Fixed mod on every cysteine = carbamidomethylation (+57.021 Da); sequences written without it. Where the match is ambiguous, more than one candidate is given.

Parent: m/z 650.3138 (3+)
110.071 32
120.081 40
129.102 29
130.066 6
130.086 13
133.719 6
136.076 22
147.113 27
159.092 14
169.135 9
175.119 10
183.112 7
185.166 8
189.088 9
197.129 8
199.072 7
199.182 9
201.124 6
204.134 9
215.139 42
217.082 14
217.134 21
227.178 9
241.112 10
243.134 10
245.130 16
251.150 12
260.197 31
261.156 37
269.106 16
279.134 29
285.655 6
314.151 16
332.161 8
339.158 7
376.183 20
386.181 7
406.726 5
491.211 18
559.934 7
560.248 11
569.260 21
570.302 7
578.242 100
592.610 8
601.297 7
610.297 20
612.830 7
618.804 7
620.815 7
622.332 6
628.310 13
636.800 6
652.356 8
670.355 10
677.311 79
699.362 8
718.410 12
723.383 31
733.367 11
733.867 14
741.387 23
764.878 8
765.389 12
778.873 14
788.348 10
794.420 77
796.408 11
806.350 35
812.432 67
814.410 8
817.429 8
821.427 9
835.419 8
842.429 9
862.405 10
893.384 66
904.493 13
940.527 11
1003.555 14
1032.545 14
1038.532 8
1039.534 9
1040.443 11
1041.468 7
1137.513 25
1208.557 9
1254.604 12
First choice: EIFTHLAPFSEVSDDGGK, 0.99
Monoisotopic mass: 1947.9214 Da
Precursor error: -0.9 ppm
Intensity explained: 66%
Cleavages seen: 14 of 17
Protein match: DENN domain-containing protein 10 (Dennd10, Q9D8N2)
Protein positions: 307-324
Species: Mus musculus
Measured neutral mass: 1947.920 Da
Residues the ladder does not order: E1-I2, F3-H5
Peak assignments: immonium H = 110.071; immonium F = 120.081; y(1)-H2O = 129.102; y(1)-NH3 = 130.086; y(1) = 147.113; int SE-CO = 189.088; int SE-H2O = 199.072; y(2) = 204.134; a(2) = 215.139; int SE = 217.082; int PF-CO = 217.134; b(2) = 243.134; int PF = 245.130; int HL = 251.150; y(3) = 261.156; int PFS-H2O = 314.151; int PFS = 332.161; y(7)²⁺ = 339.158; y(4) = 376.183; int FTH = 386.181; y(5) = 491.211; y(11)-H2O²⁺ = 560.248; y(11)²⁺ = 569.260; y(6) = 578.242; b(5)-H2O = 610.297; b(5) = 628.310; y(7) = 677.311; b(6)-H2O = 723.383; b(6) = 741.387; y(8)-H2O = 788.348; b(7)-H2O = 794.420; y(8) = 806.350; b(7) = 812.432; y(9) = 893.384; b(9)-H2O = 1038.532; b(9)-H2O 13C = 1039.534; y(10) = 1040.443; y(11) = 1137.513

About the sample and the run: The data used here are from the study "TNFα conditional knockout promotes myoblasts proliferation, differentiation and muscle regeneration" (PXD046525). Derived from Mus musculus. Proteolysis was carried out with trypsin. The peptide ions were fragmented by HCD; the mass spectrometer was Orbitrap Exploris 480.